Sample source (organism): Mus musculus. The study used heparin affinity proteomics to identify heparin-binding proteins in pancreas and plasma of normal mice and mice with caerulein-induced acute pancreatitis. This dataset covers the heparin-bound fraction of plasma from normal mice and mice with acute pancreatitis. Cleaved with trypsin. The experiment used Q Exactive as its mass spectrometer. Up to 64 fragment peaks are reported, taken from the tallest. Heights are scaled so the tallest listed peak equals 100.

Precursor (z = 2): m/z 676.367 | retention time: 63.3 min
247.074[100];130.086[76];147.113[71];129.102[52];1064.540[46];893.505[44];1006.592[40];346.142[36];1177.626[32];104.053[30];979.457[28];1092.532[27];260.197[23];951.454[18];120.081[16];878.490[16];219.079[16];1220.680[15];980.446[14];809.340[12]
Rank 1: MDVLAQEVALLK, carrying a sodium ion in place of a proton (+21.982 Da) at an undetermined site (confidence 0.90)
From protein: Tetranectin (Clec3b, P43025) | Residues: 51-62 | Taxon: Mus musculus | Neutral mass: 1350.719 Da
Interpreted peaks: M immonium at 104.053, y1-H2O at 129.102, y1-NH3 at 130.086, y1 at 147.113, a2 at 219.079, b2 at 247.074, y2 at 260.197, b3 at 346.142, b7 at 809.340, y8 at 893.505, a9 at 951.454, b9 at 979.457, y9 at 1006.592, a10 at 1064.540, b10 at 1092.532, y11 at 1220.680